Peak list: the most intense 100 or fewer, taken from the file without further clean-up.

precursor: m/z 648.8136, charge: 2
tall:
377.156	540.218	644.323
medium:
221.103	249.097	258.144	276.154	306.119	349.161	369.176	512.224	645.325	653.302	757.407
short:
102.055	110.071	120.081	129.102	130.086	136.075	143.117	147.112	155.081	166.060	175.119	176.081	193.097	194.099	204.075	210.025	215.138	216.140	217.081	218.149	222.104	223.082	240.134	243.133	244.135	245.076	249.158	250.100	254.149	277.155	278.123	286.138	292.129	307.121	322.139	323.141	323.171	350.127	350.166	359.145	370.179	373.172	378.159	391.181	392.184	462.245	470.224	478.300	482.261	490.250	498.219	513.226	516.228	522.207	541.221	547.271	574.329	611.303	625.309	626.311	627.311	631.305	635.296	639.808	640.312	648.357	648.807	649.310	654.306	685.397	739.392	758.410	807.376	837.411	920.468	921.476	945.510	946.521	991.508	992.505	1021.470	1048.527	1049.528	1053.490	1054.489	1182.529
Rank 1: (pyro)-QHGAYLPGVDEK - high, 99%
PTMs: cyclisation to pyroglutamate on the N-terminus | Elemental formula: C58H85N15O19 | Mass error: -1.5 ppm | Share of listed intensity explained: 85% | Protein match: Major vault protein alpha (mvpA, P34118) | Neutral mass: 1295.613 Da
Peak labels: 102.055 = imm. E | 110.071 = imm. H | 129.102 = y1-H2O | 130.086 = y1-NH3 | 136.075 = imm. Y | 147.112 = y1 | 155.081 = int(PG) | 217.081 = int(DE-CO) | 221.103 = a2 | 222.104 = a2 M+1 | 245.076 = int(DE) | 249.097 = b2 | 249.158 = int(YL-CO) | 250.100 = b2 M+1 | 254.149 = int(PGV) | 258.144 = y2-H2O | 276.154 = y2 | 277.155 = int(YL) | 278.123 = a3 | 292.129 = int(GAY) | 306.119 = b3 | 307.121 = b3 M+1 | 349.161 = a4 | 350.166 = a4 M+1 | 359.145 = b4-H2O | 369.176 = int(PGVD) | 370.179 = int(PGVD) M+1 | 373.172 = y3-H2O | 377.156 = b4 | 378.159 = b4 M+1 | 391.181 = y3 | 392.184 = y3 M+1 | 490.250 = y4 | 498.219 = int(PGVDE) | 512.224 = a5 | 513.226 = a5 M+1 | 522.207 = b5-H2O | 540.218 = b5 | 541.221 = b5 M+1 | 547.271 = y5 | 625.309 = a6 | 626.311 = y6-H2O | 627.311 = y6-H2O M+1 | 635.296 = b6-H2O | 639.808 = p-H2O^2 | 640.312 = p-H2O^2 M+1 | 644.323 = y6 | 645.325 = y6 M+1 | 653.302 = b6 | 654.306 = b6 M+1 | 739.392 = y7-H2O | 757.407 = y7 | 758.410 = y7 M+1 | 807.376 = b8 | 920.468 = y8 | 921.476 = y8 M+1 | 991.508 = y9 | 992.505 = y9 M+1 | 1021.470 = b10 | 1048.527 = y10 | 1049.528 = y10 M+1

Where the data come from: The study's record names Dictyostelium discoideum and Salmonella enterica subsp. enterica serovar Typhimurium str. 14028S. The sample: fraction: gel slice 5. Cleaved with trypsin. Fragmentation by HCD; spectra measured on Q Exactive.